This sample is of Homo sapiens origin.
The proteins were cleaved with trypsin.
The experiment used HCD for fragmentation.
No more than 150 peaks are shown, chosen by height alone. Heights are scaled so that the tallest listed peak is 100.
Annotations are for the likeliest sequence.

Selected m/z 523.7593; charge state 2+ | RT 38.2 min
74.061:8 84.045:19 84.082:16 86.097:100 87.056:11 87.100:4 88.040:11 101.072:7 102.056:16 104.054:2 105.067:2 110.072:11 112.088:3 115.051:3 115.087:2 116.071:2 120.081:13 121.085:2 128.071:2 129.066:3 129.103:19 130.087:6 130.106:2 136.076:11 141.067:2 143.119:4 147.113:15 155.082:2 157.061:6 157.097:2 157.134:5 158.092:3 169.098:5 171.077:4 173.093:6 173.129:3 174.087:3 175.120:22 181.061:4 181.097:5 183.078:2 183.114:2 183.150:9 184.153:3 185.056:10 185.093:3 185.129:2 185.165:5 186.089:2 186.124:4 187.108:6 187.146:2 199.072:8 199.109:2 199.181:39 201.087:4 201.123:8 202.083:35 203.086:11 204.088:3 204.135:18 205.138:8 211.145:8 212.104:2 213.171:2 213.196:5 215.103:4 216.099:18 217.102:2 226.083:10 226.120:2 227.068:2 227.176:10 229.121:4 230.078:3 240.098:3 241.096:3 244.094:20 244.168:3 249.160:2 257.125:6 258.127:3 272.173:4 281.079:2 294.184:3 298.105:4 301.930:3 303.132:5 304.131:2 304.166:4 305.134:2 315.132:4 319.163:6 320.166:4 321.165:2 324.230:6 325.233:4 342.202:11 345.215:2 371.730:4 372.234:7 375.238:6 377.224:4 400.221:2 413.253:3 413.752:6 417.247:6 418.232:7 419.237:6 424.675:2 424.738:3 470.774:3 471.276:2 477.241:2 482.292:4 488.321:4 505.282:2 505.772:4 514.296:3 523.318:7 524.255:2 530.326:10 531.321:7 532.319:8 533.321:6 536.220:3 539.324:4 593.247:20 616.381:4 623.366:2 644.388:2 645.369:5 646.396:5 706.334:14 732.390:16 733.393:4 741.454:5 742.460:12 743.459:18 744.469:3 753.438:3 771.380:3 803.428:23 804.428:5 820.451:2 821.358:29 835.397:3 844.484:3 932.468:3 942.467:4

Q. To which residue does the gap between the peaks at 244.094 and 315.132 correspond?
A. The two peaks differ by 71.038; this matches alanine (A), residue mass 71.037.

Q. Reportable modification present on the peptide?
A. No.

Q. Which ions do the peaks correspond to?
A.
175.120 → y1 +R
304.166 → y2 +E
417.247 → y3 +L
530.326 → y4 +L
645.369 → y5 +D
732.390 → y6 +S
803.428 → y7 +A
932.468 → y8 +E
244.094 → b2 +NE
315.132 → b3 +A
158.092 → y1-NH3
400.221 → y3-NH3
226.083 → b2-H2O
227.068 → b2-NH3
298.105 → b3-NH3
87.056 → a1
216.099 → a2
342.202 → internal-DLL
84.045 → E-H2O immonium
86.097 → L/I immonium
88.040 → D immonium
102.056 → E immonium
112.088 → R-NH3 immonium
87.100 → L/I immonium M+1
217.102 → a2 M+1
733.393 → y6 M+1
804.428 → y7 M+1

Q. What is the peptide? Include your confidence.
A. NEASDLLER (0.99)
Probable co-eluting peptide: SNTPILVDGK [z=2] - y1 147.113, b2 202.083, y2 204.135, b3 303.132, y3 319.163, y4 418.232, y7 741.454